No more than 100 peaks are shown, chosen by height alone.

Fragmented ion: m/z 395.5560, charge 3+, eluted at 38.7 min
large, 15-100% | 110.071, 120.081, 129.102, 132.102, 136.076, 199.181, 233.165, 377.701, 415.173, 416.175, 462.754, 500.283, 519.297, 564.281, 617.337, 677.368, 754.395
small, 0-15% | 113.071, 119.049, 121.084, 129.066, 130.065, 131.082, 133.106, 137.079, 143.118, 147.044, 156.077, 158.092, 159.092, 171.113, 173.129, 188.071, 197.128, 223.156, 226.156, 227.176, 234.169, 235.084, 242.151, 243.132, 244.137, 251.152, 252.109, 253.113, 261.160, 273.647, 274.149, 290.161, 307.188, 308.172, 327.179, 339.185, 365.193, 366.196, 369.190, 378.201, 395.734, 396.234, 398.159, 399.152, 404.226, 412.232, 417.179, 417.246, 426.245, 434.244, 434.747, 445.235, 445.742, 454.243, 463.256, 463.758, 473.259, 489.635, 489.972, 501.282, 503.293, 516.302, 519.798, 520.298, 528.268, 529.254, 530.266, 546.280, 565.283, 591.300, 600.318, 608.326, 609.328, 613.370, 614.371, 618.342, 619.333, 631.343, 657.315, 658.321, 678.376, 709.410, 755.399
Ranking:
1. FLGLHNVRQT, probability 0.99
Elemental formula: C53H85N17O14; Monoisotopic mass: 1183.6462 Da; Explained intensity: 49%; Source protein: Aspartate--tRNA ligase, cytoplasmic (DARS1, P14868); Taxon: Homo sapiens; Measured neutral mass: 1183.646 Da; Residues the ladder does not order: R8-T10
Fragment matches: 110.071 imm. H, 120.081 imm. F, 121.084 imm. F M+1, 143.118 LG-CO internal, 171.113 LG internal, 223.156 LH-CO internal, 233.165 a2, 234.169 a2 M+1, 251.152 LH internal, 252.109 HN internal, 253.113 HN internal M+1, 261.160 b2, 308.172 GLH internal, 365.193 LHN internal, 369.190 y6-NH3^2, 377.701 y6^2, 378.201 y6^2 M+1, 404.226 y3, 434.244 y7^2, 434.747 y7^2 M+1, 454.243 y8-NH3^2, 462.754 y8^2, 463.256 y8^2 M+1, 463.758 y8^2 M+2, 503.293 y4, 519.297 y9^2, 519.798 y9^2 M+1, 520.298 y9^2 M+2, 617.337 y5, 618.342 y5 M+1, 754.395 y6, 755.399 y6 M+1

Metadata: Species in the dataset: Escherichia coli and Homo sapiens. No protease was used to prepare these peptides. MS/MS on Orbitrap Exploris 480, fragmentation by HCD.